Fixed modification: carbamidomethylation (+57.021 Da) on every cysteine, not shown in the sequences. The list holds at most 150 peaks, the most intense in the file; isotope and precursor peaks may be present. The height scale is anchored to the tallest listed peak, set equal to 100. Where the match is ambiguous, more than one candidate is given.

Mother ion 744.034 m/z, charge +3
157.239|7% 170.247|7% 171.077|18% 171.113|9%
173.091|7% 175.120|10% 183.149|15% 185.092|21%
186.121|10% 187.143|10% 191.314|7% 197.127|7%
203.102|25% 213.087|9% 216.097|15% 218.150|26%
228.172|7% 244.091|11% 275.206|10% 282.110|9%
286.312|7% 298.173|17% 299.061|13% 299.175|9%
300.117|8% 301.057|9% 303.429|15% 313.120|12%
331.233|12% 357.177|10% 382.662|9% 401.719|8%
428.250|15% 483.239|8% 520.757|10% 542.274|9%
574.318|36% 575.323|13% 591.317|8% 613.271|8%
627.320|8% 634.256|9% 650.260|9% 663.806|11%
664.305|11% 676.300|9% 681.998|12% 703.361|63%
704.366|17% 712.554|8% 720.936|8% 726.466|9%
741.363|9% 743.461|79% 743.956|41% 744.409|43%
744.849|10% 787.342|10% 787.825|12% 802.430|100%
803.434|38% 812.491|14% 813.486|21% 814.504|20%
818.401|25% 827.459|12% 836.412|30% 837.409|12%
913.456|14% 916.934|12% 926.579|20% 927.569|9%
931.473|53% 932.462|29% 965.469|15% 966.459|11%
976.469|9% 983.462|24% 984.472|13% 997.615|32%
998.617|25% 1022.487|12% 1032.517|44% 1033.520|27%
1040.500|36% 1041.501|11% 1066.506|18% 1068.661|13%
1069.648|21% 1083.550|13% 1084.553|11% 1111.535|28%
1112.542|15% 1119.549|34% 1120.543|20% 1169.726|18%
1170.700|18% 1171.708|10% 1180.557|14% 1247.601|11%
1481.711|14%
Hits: {"KVAEYGTSFGASTEVENELAK": "very strong"}
Molecular formula: C97H152N24O36
Bonds covered: 16 of 20
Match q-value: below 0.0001
Measured neutral mass: 2229.080 Da
Residues the ladder does not order: K1-V2, G6-T7, N17-E18, A20-K21
Annotated peaks: 218.150 (y2) | 331.233 (y3) | 574.318 (y5) | 703.361 (y6) | 802.430 (y7) | 401.719 (y7^2) | 931.473 (y8) | 1032.517 (y9) | 1119.549 (y10) | 1247.601 (y12) | 1481.711 (y14) | 741.363 (y14^2) | 966.459 (y18^2) | 228.172 (b2) | 428.250 (b4) | 591.317 (b5) | 836.412 (b8) | 1040.500 (b10) | 520.757 (b10^2) | 1111.535 (b11) | 913.456 (y8-H2O) | 818.401 (b8-H2O) | 965.469 (b9-H2O) | 483.239 (b9-H2O^2) | 1022.487 (b10-H2O) | 1180.557 (b12-H2O) | 1083.550 (a11) | 171.113 (internal VA) | 216.097 (internal GAS) | 244.091 (internal EN) | 357.177 (internal NEL) | 575.323 (y5 13C) | 704.366 (y6 13C) | 803.434 (y7 13C) | 837.409 (b8 13C) | 1033.520 (y9 13C) | 1041.501 (b10 13C) | 1084.553 (a11 13C) | 1112.542 (b11 13C) | 1120.543 (y10 13C)

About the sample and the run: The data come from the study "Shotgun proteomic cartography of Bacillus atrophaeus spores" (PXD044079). Sample organism: Bacillus atrophaeus ATCC 9372. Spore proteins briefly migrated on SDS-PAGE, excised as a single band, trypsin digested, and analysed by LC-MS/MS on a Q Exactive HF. Conditions of this sample: strain: ATCC 9372; material: spores; extract: SDS-PAGE single band, trypsin digest. Protein digestion was performed with trypsin. Instrument for these spectra: Q Exactive HF.